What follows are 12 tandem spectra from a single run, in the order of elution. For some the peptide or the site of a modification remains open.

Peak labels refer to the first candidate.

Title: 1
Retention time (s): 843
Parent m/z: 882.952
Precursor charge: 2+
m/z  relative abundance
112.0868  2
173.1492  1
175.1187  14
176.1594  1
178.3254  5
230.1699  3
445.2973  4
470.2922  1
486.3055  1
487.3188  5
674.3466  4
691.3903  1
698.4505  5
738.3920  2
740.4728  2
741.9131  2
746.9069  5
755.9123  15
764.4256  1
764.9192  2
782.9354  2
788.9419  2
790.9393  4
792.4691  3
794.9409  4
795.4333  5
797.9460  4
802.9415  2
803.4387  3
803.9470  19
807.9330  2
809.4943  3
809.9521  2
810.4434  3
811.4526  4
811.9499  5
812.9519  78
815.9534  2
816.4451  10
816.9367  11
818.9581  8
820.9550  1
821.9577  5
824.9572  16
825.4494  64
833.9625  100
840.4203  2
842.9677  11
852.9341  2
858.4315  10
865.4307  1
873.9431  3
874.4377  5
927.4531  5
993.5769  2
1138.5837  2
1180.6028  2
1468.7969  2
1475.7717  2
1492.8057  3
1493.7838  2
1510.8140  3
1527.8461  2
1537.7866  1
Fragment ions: 112.0868: imm. R-NH3, 175.1187: y1+, 230.1699: cleaved tag, 470.2922: b2-NH3+, 487.3188: b2+, 674.3466: y6+, 740.4728: b4+, 746.9069: b12-H3PO4++, 809.4943: b5-H3PO4+, 833.9625: parent-H3PO4++, 840.4203: y8-H2O+, 858.4315: y8+, 873.9431: parent-H2O++, 874.4377: parent-NH3++, 927.4531: y9-H3PO4+, 993.5769: b7-H3PO4+, 1180.6028: y11-H3PO4+, 1492.8057: b12-H3PO4+
Candidate sequences:
#1 (+229.16)-TRPRS(+79.97)PSPVSSER | 0.85
#2 something else | 0.15
Formula: C67[13C]4H123N23[15N]O26P; Theoretical neutral mass: 1763.8883 Da; Matched intensity: 34%; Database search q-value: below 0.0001; Protein's organism: Mus musculus; Residues whose order the peaks leave open: T1-R2, P3-R4, P6-S7, P8-E12

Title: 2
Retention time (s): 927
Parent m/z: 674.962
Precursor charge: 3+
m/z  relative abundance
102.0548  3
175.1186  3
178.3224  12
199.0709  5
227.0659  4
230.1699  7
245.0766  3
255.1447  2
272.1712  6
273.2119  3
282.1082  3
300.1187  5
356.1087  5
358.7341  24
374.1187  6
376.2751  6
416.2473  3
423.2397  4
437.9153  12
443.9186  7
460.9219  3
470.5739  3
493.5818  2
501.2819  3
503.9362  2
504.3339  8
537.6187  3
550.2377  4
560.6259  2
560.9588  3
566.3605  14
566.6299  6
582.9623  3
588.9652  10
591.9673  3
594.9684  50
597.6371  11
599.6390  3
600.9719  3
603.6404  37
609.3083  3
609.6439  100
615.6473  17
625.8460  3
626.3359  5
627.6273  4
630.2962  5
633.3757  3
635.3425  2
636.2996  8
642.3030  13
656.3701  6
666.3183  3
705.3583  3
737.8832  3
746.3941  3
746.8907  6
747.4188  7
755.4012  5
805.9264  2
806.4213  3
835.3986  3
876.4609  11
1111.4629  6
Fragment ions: 102.0548: imm. E, 175.1186: y1+, 199.0709: b2-H3PO4+, 230.1699: cleaved tag, 255.1447: y2-NH3+, 272.1712: y2+, 300.1187: b3-H3PO4+, 358.7341: y4++, 416.2473: y5++, 501.2819: y7-H3PO4++, 642.3030: parent-H3PO4+++, 656.3701: y10-H3PO4++, 705.3583: y10++
Candidate sequences:
#1 (+42.01)-S(+79.97)STESPGRTS(+79.97)DK(+229.16)SPR | 0.20
#2 (+42.01)-SSTES(+79.97)PGRTS(+79.97)DK(+229.16)SPR | 0.20
#3 (+42.01)-SS(+79.97)TESPGRTS(+79.97)DK(+229.16)SPR | 0.15
#4 (+42.01)-S(+79.97)STESPGRT(+79.97)SDK(+229.16)SPR | 0.10
#5 something else | 0.35
These differ only in where the modification sits.

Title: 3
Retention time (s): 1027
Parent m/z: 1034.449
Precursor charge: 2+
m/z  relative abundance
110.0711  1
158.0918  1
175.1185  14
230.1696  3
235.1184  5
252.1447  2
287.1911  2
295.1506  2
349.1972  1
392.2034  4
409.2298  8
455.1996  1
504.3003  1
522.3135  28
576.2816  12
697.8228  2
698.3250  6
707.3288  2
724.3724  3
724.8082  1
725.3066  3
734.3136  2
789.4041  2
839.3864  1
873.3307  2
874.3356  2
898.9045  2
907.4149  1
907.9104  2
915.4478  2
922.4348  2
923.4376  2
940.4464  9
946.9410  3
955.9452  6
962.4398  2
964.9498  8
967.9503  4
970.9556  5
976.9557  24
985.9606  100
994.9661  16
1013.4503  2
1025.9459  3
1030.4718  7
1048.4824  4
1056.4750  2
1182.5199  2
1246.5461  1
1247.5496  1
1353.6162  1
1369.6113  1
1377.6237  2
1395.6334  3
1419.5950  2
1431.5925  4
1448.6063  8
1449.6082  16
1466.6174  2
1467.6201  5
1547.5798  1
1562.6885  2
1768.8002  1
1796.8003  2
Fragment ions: 110.0711: imm. H, 158.0918: y1-NH3+, 175.1185: y1+, 230.1696: cleaved tag, 287.1911: b1+, 295.1506: y2-NH3+, 392.2034: y3-NH3+, 409.2298: y3+, 504.3003: y4-H2O+, 522.3135: y4+, 576.2816: b4+, 697.8228: y13-H3PO4++, 724.3724: y6+, 724.8082: b13-H3PO4++, 789.4041: b6+, 915.4478: b8-H3PO4+, 922.4348: y8-H2O+, 940.4464: y8+, 1030.4718: b9-H3PO4+, 1246.5461: b11-H3PO4+, 1247.5496: b11-H3PO4+ iso1, 1448.6063: b13-H3PO4+
Candidate sequences:
#1 (+229.16)-GSSDGRGS(+79.97)DSESDLPHR | 0.85
#2 (+229.16)-GSSDGRGSDS(+79.97)ESDLPHR | 0.15
These differ only in where the modification sits.
Formula: C75[13C]4H128N26[15N]O36P; Theoretical neutral mass: 2066.8857 Da; Matched intensity: 31%; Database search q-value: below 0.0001; Protein's organism: Mus musculus; Residues whose order the peaks leave open: S2-D4, G5-R6, G7-D9, S10-E11, S12-D13, P15-H16

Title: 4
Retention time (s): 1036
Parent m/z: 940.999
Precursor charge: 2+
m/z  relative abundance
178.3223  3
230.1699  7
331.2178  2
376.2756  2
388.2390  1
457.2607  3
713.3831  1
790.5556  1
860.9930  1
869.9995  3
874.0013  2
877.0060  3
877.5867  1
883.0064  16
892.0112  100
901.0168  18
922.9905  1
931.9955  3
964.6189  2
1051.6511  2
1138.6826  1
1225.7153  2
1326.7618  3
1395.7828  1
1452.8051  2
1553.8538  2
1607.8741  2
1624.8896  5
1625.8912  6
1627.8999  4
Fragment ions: 230.1699: cleaved tag, 331.2178: b1+, 376.2756: y1+, 388.2390: b2+, 457.2607: b3-H3PO4+, 790.5556: y3+, 877.5867: y4+, 892.0112: parent-H3PO4++, 931.9955: parent-H2O++, 964.6189: y5+, 1051.6511: y6+, 1138.6826: y7+, 1225.7153: y8+, 1326.7618: y9+, 1395.7828: y10-H3PO4+, 1452.8051: y11-H3PO4+
Candidate sequences:
#1 (+229.16)-TGS(+79.97)TSSSSSGK(+229.16)K(+229.16) | 0.98
Formula: C66[13C]12H137N17[15N]3O30P; Theoretical neutral mass: 1879.9861 Da; Matched intensity: 67%; Protein's organism: Mus musculus; Residues whose order the peaks leave open: G10-K11

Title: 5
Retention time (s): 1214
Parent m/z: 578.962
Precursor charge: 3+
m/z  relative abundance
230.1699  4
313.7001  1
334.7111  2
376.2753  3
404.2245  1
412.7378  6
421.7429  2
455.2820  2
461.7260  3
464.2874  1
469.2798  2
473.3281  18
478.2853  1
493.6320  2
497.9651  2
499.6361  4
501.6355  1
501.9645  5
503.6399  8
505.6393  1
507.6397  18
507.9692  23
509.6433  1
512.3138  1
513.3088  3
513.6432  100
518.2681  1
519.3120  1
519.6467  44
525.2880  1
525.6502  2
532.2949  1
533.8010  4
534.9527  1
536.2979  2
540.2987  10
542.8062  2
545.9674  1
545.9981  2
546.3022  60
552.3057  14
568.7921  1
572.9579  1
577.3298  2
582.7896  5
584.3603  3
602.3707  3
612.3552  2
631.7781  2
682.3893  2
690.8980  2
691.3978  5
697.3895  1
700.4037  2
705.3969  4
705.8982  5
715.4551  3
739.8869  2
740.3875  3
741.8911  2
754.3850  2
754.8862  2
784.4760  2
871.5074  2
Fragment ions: 230.1699: cleaved tag, 334.7111: b4-H3PO4++, 376.2753: y1+, 461.7260: b6-H3PO4++, 473.3281: y2+, 512.3138: b3-H3PO4+, 518.2681: b7-H3PO4++, 546.3022: parent-H3PO4+++, 572.9579: parent-H2O+++, 582.7896: b8-H3PO4++, 584.3603: y3-H2O+, 602.3707: y3+, 631.7781: b8++, 715.4551: y4+, 784.4760: y5-H3PO4+, 871.5074: y6-H3PO4+
Candidate sequences:
#1 (+229.16)-RGS(+79.97)RSS(+79.97)IEPK(+229.16) | 0.50
#2 (+229.16)-RGS(+79.97)RS(+79.97)SIEPK(+229.16) | 0.50
These differ only in where the modification sits.
Protein's organism: Mus musculus

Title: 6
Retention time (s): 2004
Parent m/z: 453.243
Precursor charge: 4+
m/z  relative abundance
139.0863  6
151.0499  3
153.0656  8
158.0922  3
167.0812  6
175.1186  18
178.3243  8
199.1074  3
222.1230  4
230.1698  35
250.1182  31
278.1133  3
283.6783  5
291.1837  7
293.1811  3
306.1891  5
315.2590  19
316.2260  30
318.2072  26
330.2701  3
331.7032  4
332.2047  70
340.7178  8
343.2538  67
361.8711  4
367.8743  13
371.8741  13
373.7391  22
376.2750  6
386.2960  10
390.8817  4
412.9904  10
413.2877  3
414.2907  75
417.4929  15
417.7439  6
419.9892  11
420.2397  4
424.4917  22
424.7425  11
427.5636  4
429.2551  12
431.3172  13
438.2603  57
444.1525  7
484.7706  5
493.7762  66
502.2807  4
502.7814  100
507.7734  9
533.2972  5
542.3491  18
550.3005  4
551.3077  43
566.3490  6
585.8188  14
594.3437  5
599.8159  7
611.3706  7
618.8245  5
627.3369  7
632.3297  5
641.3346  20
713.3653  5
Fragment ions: 158.0922: y1-NH3+, 175.1186: y1+, 230.1698: cleaved tag, 315.2590: a1+, 316.2260: y3++, 343.2538: b1+, 367.8743: y7+++, 373.7391: y4++, 386.2960: a2+, 414.2907: b2+, 429.2551: y5-H2O++, 438.2603: y5++, 493.7762: y6-H2O++, 502.7814: y6++, 542.3491: b3+, 551.3077: y7++, 585.8188: y8-H3PO4++, 611.3706: b4-H3PO4+
Candidate sequences:
#1 (+229.16)-LAQS(+79.97)PEEDK(+229.16)VR | 0.99
Formula: C69[13C]8H131N18[15N]2O27P; Theoretical neutral mass: 1808.9439 Da; Matched intensity: 59%; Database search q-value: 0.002; Protein's organism: Mus musculus; Residues whose order the peaks leave open: K9-V10

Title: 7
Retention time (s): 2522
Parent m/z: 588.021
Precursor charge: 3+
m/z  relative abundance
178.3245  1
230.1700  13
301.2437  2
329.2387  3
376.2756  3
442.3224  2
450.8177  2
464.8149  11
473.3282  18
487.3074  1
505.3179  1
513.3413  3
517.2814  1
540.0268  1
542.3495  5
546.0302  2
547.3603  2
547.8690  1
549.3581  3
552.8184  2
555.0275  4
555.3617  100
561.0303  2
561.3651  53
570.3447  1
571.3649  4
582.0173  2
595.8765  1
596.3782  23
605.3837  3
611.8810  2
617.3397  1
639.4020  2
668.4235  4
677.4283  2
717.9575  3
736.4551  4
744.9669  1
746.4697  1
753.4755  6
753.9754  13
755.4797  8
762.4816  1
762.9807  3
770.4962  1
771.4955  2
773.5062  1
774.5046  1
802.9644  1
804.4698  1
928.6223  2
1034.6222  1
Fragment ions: 230.1700: cleaved tag, 301.2437: a1+, 329.2387: b1+, 376.2756: y1+, 442.3224: b2+, 464.8149: b4++, 473.3282: y2+, 487.3074: EK(+229.16) internal, 513.3413: b5++, 542.3495: y3-H3PO4+, 547.3603: y6-H3PO4++, 555.3617: parent-H3PO4+++, 571.3649: b3+, 582.0173: parent-H2O+++, 596.3782: b7-H3PO4++, 611.8810: y7-H3PO4++, 639.4020: y4-H3PO4+, 668.4235: y8-H3PO4++, 736.4551: y5-H3PO4+, 928.6223: b4+
Candidate sequences:
#1 (+229.16)-VLEK(+229.16)PPS(+79.97)PK(+229.16) | 0.99
Formula: C70[13C]12H140N14[15N]3O22P; Theoretical neutral mass: 1761.0410 Da; Matched intensity: 62%; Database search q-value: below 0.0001; Protein's organism: Mus musculus; Residues whose order the peaks leave open: P6-S7

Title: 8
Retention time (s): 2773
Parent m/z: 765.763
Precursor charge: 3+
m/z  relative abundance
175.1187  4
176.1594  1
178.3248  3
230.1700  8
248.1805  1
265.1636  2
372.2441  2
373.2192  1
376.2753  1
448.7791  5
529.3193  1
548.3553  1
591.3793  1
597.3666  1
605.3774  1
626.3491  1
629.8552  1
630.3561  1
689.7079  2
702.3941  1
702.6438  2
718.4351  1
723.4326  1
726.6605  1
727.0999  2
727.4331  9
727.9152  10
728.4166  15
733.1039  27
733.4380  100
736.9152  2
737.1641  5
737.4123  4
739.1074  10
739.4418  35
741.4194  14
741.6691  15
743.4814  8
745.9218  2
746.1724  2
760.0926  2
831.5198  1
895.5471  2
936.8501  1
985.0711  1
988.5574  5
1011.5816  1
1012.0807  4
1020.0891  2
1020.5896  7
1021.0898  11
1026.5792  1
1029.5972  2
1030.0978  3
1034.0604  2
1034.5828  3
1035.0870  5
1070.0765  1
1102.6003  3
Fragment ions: 175.1187: y1+, 230.1700: cleaved tag, 372.2441: b3-H3PO4++, 373.2192: y6-H2O++, 548.3553: b6-H3PO4++, 605.3774: b7-H3PO4++, 629.8552: y10++, 630.3561: y10++ iso1, 727.9152: y12++, 728.4166: y12++ iso1, 733.1039: parent-H3PO4+++, 743.4814: b3-H3PO4+, 760.0926: parent-NH3+++, 988.5574: y8+, 1102.6003: y9+
Candidate sequences:
#1 (+229.16)-SK(+229.16)S(+79.97)PVRNPQLIQFSR | 0.75
#2 (+229.16)-S(+79.97)K(+229.16)SPVRNPQLIQFSR | 0.15
These differ only in where the modification sits.
Protein's organism: Mus musculus

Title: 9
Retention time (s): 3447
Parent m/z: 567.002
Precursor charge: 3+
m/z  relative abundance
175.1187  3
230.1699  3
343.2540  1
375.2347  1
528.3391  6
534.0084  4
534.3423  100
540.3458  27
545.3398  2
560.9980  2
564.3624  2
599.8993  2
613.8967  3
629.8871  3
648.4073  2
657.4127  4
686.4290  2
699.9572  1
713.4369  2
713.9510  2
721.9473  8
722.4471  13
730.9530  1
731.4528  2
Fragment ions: 175.1187: y1+, 230.1699: cleaved tag, 343.2540: b1+, 375.2347: y3+, 534.3423: parent-H3PO4+++, 545.3398: y5+, 560.9980: parent-H2O+++, 564.3624: b7-H3PO4++, 613.8967: b8-H3PO4++, 629.8871: y10-H3PO4++, 657.4127: b9-H3PO4++, 713.9510: b10-H3PO4++
Candidate sequences:
#1 (+229.16)-LSSK(+229.16)LS(+79.97)AVSLR | 0.45
#2 (+229.16)-LS(+79.97)SK(+229.16)LSAVSLR | 0.30
#3 (+229.16)-LSS(+79.97)K(+229.16)LSAVSLR | 0.25
These differ only in where the modification sits.
Protein's organism: Mus musculus

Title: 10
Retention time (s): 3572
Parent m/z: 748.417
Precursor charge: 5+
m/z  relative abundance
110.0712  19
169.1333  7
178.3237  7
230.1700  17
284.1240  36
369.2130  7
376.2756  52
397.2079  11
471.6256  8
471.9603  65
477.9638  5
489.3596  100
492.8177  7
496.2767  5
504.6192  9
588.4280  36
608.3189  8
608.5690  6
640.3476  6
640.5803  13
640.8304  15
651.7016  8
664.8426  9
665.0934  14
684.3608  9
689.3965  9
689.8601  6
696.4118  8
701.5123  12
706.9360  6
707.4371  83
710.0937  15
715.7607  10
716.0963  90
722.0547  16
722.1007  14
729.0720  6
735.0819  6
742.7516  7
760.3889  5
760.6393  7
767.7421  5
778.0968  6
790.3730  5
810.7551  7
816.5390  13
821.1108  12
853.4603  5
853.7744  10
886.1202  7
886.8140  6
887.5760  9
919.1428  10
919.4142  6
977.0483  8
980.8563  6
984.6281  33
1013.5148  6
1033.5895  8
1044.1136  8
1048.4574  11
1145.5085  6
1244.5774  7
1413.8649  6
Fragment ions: 110.0712: imm. H, 230.1700: cleaved tag, 284.1240: PAD internal, 376.2756: y1+, 397.2079: PADL internal, 489.3596: y2+, 492.8177: y7++, 496.2767: PADLV internal, 504.6192: b7+++, 588.4280: y3+, 684.3608: b12+++, 701.5123: y4+, 707.4371: b7-H3PO4++, 722.0547: b13+++, 767.7421: b14+++, 816.5390: y5+, 887.5760: y6+, 977.0483: b12-H3PO4++, 984.6281: y7+, 1033.5895: b13-H3PO4++, 1413.8649: b7-H3PO4+
Candidate sequences:
#1 (+229.16)-AEK(+229.16)GEK(+229.16)T(+79.97)PPDTELHQEPVPADLVLK(+229.16) | 0.90
Formula: C153[13C]16H278N35[15N]4O52P; Theoretical neutral mass: 3737.0464 Da; Matched intensity: 50%; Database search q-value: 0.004; Protein's organism: Mus musculus; Residues whose order the peaks leave open: A1-T7, P8-E12, Q15-V18

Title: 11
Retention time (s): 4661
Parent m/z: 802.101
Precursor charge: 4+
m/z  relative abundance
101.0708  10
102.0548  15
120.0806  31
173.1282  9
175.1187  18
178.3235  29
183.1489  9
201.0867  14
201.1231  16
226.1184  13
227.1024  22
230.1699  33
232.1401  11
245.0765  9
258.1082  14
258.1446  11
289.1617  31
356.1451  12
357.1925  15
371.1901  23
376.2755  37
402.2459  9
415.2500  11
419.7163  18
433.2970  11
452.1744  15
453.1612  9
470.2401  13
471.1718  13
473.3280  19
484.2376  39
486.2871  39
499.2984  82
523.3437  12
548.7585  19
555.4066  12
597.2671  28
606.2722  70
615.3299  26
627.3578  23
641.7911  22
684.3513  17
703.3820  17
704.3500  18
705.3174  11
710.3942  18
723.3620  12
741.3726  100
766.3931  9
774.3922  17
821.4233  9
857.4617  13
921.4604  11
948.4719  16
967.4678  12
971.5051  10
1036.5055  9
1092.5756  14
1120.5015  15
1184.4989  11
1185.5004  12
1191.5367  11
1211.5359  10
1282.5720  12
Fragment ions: 101.0708: imm. Q, 102.0548: imm. E, 120.0806: imm. F, 175.1187: y1+, 230.1699: cleaved tag, 232.1401: y2+, 258.1082: GAE internal, 258.1446: SLG internal, 289.1617: y3+, 356.1451: PEE internal, 371.1901: LGAE internal, 402.2459: y4+, 415.2500: b3+, 471.1718: PEED internal, 486.2871: b4+, 499.2984: y5+, 615.3299: b5+, 627.3578: y6+, 684.3513: b6-H3PO4+, 710.3942: y7-CH4SO+, 741.3726: b7-H3PO4+, 774.3922: y7+, 857.4617: y8-CH4SO+, 921.4604: y8+, 967.4678: b9-H3PO4+, 971.5051: y9-CH4SO+, 1120.5015: y10-CH4SO+, 1184.4989: y10+, 1185.5004: y10+ iso1, 1191.5367: y11-CH4SO+, 1211.5359: b11-H3PO4+, 1282.5720: b12-H3PO4+
Candidate sequences:
#1 (+229.16)-AGGAES(+79.97)GPEEDALSLGAEAC(+45.99)NFM(+15.99)QPLGGR | 0.99
Formula: C126[13C]4H207N35[15N]O50PS3; Theoretical neutral mass: 3204.3766 Da; Matched intensity: 54%; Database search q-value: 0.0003; Protein's organism: Mus musculus; Residues whose order the peaks leave open: A1-G3, S6-A19, C20-N21

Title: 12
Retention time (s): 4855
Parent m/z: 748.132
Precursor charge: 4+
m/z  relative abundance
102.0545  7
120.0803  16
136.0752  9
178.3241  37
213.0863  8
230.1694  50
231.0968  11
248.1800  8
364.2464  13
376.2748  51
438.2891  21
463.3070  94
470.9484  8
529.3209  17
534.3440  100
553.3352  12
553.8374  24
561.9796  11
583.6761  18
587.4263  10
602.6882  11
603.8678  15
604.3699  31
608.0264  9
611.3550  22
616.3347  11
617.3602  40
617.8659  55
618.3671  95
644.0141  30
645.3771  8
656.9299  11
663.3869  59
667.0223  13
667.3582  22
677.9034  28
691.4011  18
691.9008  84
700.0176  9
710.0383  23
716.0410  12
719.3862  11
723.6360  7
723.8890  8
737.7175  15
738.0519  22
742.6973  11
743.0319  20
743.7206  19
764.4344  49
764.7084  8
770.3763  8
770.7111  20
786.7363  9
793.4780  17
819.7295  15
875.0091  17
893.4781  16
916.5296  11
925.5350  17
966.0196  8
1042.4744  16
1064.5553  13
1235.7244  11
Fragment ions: 102.0545: imm. E, 136.0752: imm. Y, 230.1694: cleaved tag, 364.2464: b3-H3PO4++, 376.2748: y1+, 463.3070: y2+, 470.9484: b6+++, 534.3440: y3+, 561.9796: b9+++, 587.4263: b1+, 616.3347: b10+++, 645.3771: y4-H2O+, 656.9299: b6-H3PO4++, 663.3869: y4+, 723.6360: parent-H3PO4++++, 723.8890: parent-H3PO4++++ iso1, 742.6973: b13+++, 743.0319: b13+++ iso1, 764.4344: y5+, 793.4780: b9-H3PO4++, 875.0091: b10-H3PO4++, 893.4781: y6+, 925.5350: b11-H3PO4++, 1042.4744: y7+, 1064.5553: b13-H3PO4++
Candidate sequences:
#1 (+229.16)-K(+229.16)AS(+79.97)LK(+229.16)DSGEYTC(+45.99)ETEASK(+229.16) | 0.98
Formula: C113[13C]16H214N25[15N]4O44PS2; Theoretical neutral mass: 2988.4997 Da; Matched intensity: 43%; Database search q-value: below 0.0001; Protein's organism: Mus musculus; Residues whose order the peaks leave open: A2-D6, S7-E9

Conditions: This sample is of Mus musculus origin. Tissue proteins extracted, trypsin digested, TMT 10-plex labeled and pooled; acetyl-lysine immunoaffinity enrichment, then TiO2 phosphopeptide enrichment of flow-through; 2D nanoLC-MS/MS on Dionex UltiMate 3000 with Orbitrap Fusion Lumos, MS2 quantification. Sample conditions: strain: C57BL/6J; material: quadriceps muscle; extract: TiO2 phosphopeptide enrichment (acetyl-lysine flow-through); sex: female; mixed groups: young, aged, aged + Corylin, pooled reference. The digestion used trypsin. Instrument for these spectra: Orbitrap Fusion Lumos.